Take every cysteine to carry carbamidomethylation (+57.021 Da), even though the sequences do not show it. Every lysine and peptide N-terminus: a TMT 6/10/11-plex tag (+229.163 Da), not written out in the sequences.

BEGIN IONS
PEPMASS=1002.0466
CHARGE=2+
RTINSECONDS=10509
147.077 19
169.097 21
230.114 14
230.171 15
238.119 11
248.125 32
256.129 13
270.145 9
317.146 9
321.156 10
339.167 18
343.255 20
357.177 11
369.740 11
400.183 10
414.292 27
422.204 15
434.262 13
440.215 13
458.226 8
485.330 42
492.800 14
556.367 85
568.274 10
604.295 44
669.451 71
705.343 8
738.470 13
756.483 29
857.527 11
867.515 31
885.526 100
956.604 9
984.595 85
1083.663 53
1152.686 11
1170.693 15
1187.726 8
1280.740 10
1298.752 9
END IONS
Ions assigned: 885.526: b7 | 984.595: b8 | 556.367: b4 | 669.451: b5 | 1083.663: b9 | 604.295: y6 | 485.330: b3 | 248.125: y2 | 867.515: b7-18 | 756.483: b6 | 414.292: b2 | 169.097: int(PA) | 343.255: b1 | 147.077: y1 | 230.171: intact tag | 1170.693: b10 | 230.114: y2-18 | 256.129: int(PAS) | 738.470: b6-18 | 857.527: a7 | 238.119: int(PAS-18) | 1152.686: b10-18 | 357.177: int(TPAS) | 1280.740: b11-18 | 317.146: int(SQT) | 270.145: int(TPA) | 1298.752: b11 | 956.604: a8 | 705.343: y7 | 458.226: int(PASTT)
Interpretation: LAAAISEVVSQTPASTTQ (0.99)
Molecular formula: C83[13C]4H148N21[15N]O31
Protein match: Calpastatin (CAST, P20810)
Residues: 535-552
Species: Homo sapiens
Stretches of unproven order: P13-T16

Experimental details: Sample: Homo sapiens. Sample details: material: lung tissue; clinical group: never-smoker lung adenocarcinoma without EGFR or ALK alteration; extract: tryptic peptides, high-pH reversed-phase fraction, global proteome; fraction: 13. Proteins were cut into peptides with trypsin. Instrument used: Q Exactive. Fragmentation used: HCD.